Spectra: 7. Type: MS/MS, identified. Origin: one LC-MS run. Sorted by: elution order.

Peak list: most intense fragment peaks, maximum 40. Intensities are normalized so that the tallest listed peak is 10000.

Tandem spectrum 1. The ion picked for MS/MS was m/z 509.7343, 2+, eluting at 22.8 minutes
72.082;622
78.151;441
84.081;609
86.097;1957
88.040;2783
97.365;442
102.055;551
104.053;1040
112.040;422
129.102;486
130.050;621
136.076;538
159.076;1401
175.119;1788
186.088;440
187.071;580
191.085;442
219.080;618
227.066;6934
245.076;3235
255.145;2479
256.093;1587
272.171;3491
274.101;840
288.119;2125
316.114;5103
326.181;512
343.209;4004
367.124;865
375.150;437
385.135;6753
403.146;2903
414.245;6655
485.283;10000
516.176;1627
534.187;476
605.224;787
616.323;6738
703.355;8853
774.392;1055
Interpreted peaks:
y1: 175.12
y2: 272.17
y3: 343.21
y4: 414.25
y5: 485.28
y6: 616.32
y7: 703.36
y8: 774.39
b1: 130.05
b2: 245.08
b3: 316.11
b4: 403.15
b5: 534.19
b6: 605.22
y2-NH3: 255.15
y3-NH3: 326.18
b2-H2O: 227.07
b4-H2O: 385.14
b5-H2O: 516.18
a1: 102.06
a3: 288.12
a4: 375.15
internal AS: 159.08
internal DA: 187.07
internal SM-CO: 191.09
internal SM: 219.08
internal DAS-H2O: 256.09
internal DAS: 274.10
imm. D: 88.04
imm. M: 104.05
Leading candidate: (ac)-SDASMAAAPR
Probability: 0.99

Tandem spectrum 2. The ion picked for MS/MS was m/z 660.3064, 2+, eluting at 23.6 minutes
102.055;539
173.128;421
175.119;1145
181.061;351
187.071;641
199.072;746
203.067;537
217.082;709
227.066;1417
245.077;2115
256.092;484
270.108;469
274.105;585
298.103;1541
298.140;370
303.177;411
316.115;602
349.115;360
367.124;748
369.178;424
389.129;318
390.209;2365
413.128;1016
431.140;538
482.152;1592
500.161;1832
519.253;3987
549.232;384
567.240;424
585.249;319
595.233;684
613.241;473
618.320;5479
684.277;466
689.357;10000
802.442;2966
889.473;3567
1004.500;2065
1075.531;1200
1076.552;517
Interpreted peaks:
y1: 175.12
y2: 303.18
y3: 390.21
y4: 519.25
y5: 618.32
y6: 689.36
y7: 802.44
y8: 889.47
y9: 1004.50
y10: 1075.53
b2: 245.08
b3: 316.12
b4: 431.14
b2-H2O: 227.07
b3-H2O: 298.10
b4-H2O: 413.13
b5-H2O: 500.16
b6-H2O: 613.24
b7-H2O: 684.28
a1: 102.06
a2: 217.08
internal DA: 187.07
internal DS: 203.07
internal ADS-H2O: 256.09
internal ADS: 274.11
internal DADS: 389.13
Leading candidate: EDADSLAVESQR
Probability: 0.99

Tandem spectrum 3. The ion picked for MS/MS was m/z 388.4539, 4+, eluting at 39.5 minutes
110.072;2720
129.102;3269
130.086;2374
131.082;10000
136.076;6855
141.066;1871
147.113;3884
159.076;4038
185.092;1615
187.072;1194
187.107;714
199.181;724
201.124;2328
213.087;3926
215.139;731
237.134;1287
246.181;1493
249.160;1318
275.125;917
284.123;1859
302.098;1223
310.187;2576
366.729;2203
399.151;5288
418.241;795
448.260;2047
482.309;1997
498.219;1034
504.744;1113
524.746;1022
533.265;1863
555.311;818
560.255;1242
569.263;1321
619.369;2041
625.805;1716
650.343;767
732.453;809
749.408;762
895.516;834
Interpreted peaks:
y1: 147.11
y2: 246.18
y4: 482.31
y5: 619.37
y5++: 310.19
y6: 732.45
y6++: 366.73
y7: 895.52
y7++: 448.26
y9++: 555.31
b2: 159.08
y1-H2O: 129.10
y1-NH3: 130.09
b2-H2O: 141.07
a2: 131.08
internal PD-CO: 185.09
internal DA: 187.07
internal PD: 213.09
internal HV: 237.13
internal HH: 275.13
internal APD: 284.12
internal DAD: 302.10
internal PDAD: 399.15
internal PDADV: 498.22
imm. H: 110.07
imm. Y: 136.08
Leading candidate: SAPDADVYLHHVVK
Probability: 0.99

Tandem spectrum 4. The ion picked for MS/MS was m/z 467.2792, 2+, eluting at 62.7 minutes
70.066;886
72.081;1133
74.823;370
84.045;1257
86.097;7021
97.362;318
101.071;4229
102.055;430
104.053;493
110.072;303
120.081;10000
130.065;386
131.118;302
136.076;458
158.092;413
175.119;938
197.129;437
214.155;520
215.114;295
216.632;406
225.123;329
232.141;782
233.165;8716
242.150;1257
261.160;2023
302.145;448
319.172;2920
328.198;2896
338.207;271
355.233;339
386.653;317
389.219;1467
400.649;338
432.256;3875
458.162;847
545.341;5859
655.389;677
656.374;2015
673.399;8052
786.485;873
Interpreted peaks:
y1: 175.12
y2: 232.14
y3: 319.17
y4: 432.26
y4++: 216.63
y5: 545.34
y6: 673.40
y7: 786.49
b2: 261.16
b3: 389.22
y1-NH3: 158.09
y2-NH3: 215.11
y3-NH3: 302.15
y6-H2O: 655.39
y6-NH3: 656.37
y6-H2O++: 328.20
a2: 233.17
internal LQ-CO: 214.16
internal LQ: 242.15
internal LQL: 355.23
imm. Q-NH3: 84.05
imm. L/I: 86.10
imm. Q: 101.07
imm. F: 120.08
Leading candidate: FLQLLSGR
Probability: 0.99

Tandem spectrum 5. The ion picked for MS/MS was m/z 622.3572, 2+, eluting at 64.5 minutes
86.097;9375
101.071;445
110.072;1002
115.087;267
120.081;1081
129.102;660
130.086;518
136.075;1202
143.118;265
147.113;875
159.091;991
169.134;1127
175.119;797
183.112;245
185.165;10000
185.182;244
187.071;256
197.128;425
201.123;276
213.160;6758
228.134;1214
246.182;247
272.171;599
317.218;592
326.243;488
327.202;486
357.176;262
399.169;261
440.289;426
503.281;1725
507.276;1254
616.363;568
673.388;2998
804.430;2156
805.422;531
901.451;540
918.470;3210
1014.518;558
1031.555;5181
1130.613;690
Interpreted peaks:
y1: 147.11
y2: 246.18
y3: 317.22
y5: 503.28
y6: 616.36
y7: 673.39
y8: 804.43
y9: 918.47
y10: 1031.56
y11: 1130.61
b2: 213.16
b3: 326.24
b4: 440.29
y1-H2O: 129.10
y1-NH3: 130.09
y9-NH3: 901.45
y10-NH3: 1014.52
y10-H2O++: 507.28
a2: 185.17
internal GE: 187.07
internal LN: 228.13
internal VLN: 327.20
internal GIGE: 357.18
imm. L/I: 86.10
Leading candidate: IVLNMGIGEAVK
Probability: 0.99

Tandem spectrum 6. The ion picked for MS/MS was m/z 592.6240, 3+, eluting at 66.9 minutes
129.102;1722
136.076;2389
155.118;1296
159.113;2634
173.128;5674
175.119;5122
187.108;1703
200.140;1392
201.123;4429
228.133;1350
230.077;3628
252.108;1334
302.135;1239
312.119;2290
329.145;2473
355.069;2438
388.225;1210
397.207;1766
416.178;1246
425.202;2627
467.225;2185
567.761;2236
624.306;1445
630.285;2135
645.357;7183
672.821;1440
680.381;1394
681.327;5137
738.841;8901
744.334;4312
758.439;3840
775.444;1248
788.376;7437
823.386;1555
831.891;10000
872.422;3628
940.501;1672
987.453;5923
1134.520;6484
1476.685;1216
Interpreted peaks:
y1: 175.12
y3: 467.23
y4: 630.29
y5: 744.33
y6: 872.42
y7: 987.45
y8: 1134.52
y8++: 567.76
y9++: 624.31
y10++: 681.33
y11: 1476.69
y11++: 738.84
y12++: 788.38
y13++: 831.89
b2: 201.12
b4-H2O: 397.21
a2: 173.13
internal SV-CO: 159.11
internal SV: 187.11
internal NL-CO: 200.14
internal NL: 228.13
internal DN: 230.08
internal SVD: 302.14
internal VDN: 329.15
internal SVDN: 416.18
imm. Y: 136.08
Leading candidate: LSVDNLFDKNYYER
Probability: 0.99

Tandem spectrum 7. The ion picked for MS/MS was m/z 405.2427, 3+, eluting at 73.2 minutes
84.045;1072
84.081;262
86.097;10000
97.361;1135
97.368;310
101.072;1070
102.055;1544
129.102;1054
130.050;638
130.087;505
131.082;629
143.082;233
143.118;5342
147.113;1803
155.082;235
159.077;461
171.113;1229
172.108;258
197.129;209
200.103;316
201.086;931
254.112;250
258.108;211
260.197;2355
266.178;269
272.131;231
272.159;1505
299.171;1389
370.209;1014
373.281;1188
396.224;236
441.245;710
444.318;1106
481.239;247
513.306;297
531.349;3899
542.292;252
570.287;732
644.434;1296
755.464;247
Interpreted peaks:
y1: 147.11
y2: 260.20
y3: 373.28
y4: 444.32
y5: 531.35
y5++: 266.18
y6: 644.43
b2: 171.11
b3: 299.17
b4: 370.21
b5: 441.25
b6: 570.29
y1-H2O: 129.10
y1-NH3: 130.09
y7-H2O: 755.46
y10-H2O++: 513.31
a2: 143.12
a6: 542.29
internal SA-CO: 131.08
internal AA: 143.08
internal SA: 159.08
internal QA-CO: 172.11
internal QA: 200.10
internal AE: 201.09
internal ISA: 272.16
imm. E-H2O: 84.05
imm. K-NH3: 84.08
imm. L/I: 86.10
imm. Q: 101.07
imm. E: 102.06
Leading candidate: GIQAAEISAILK
Probability: 0.99

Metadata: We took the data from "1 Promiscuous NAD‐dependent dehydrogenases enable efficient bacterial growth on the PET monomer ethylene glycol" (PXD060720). Sample organism: Paracoccus denitrificans SD1. Recorded for this sample: material: cells. Protease: trypsin. Instrument and fragmentation method: Orbitrap Exploris 480, HCD.